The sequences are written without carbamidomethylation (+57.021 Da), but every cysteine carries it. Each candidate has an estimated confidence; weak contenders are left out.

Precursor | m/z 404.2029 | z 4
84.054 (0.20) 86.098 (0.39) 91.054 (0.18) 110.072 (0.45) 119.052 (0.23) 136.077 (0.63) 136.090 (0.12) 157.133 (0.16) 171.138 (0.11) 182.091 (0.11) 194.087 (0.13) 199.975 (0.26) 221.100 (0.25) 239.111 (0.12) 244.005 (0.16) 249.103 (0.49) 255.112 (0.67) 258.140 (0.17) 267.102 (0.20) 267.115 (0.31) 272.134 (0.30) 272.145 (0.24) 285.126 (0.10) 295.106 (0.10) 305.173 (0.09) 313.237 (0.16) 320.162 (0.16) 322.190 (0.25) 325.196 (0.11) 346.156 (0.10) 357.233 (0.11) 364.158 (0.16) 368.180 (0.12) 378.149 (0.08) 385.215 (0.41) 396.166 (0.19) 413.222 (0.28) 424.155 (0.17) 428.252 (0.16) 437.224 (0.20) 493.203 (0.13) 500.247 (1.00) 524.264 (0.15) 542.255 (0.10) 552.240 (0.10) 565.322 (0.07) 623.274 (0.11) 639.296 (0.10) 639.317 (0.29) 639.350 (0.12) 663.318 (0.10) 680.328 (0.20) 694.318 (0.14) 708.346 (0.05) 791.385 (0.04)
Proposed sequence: DRIDYQALPEHEK
Certainty: 0.99
Precursor error: -1.3 ppm; Matched intensity: 44%; Backbone bonds with an ion: 8 of 12; Stretches of unproven order: D1-R2, A7-L8, H11-K13
Peak assignments:
| m/z | ion |
|---|---|
| 86.098 | L/I immonium |
| 110.072 | H immonium |
| 136.077 | Y immonium |
| 255.112 | b2-NH3 |
| 258.140 | y2-H2O |
| 272.134 | b2 |
| 320.162 | y5++ |
| 357.233 | a3 |
| 385.215 | b3 |
| 413.222 | y3 |
| 500.247 | b4 |
| 542.255 | y4 |
| 639.317 | y5 |
| 663.318 | b5 |
| 791.385 | b6 |

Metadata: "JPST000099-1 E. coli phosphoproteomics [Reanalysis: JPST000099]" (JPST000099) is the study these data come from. Sample source (organism): Escherichia coli. Digestion enzyme: trypsin. Instrument for these spectra: TripleTOF 5600.